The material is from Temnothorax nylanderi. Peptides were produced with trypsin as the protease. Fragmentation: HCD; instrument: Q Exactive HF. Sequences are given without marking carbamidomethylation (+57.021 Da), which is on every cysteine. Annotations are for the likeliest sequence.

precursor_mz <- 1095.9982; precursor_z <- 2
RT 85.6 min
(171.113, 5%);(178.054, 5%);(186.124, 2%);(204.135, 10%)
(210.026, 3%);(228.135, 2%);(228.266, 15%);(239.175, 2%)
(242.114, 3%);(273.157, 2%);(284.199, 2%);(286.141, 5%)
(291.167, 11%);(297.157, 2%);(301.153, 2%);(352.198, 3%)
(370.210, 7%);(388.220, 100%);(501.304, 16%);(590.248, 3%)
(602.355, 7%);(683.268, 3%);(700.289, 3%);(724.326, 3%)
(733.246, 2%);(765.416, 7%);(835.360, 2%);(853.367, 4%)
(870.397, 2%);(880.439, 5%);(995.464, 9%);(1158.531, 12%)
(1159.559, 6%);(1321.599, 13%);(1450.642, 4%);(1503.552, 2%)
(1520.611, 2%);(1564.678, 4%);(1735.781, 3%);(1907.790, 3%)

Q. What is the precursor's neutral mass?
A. 2189.982 Da, found by subtracting 1.00728 from the m/z and multiplying the difference by 2.

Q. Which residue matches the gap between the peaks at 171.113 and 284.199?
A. The gap comes to 113.086. The residue that fits is leucine or isoleucine (L/I), residue mass 113.084.

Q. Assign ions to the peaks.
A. y2 = 204.135, y3 = 291.167, y4 = 388.220, y5 = 501.304, y6 = 602.355, y7 = 765.416, y8 = 880.439, y9 = 995.464, y10 = 1158.531, y11 = 1321.599, y12 = 1450.642, y13 = 1564.678, y17 = 1907.790, b2 = 171.113, b3 = 284.199, b9 = 870.397, y2-18 = 186.124, y3-18 = 273.157, y4-18 = 370.210, b8-17 = 724.326, b9-17 = 853.367, int PSG = 242.114, int LGD = 286.141

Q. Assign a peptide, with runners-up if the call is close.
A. GLLGDGNNEYYDDYTLPSGK
ID confidence: 0.99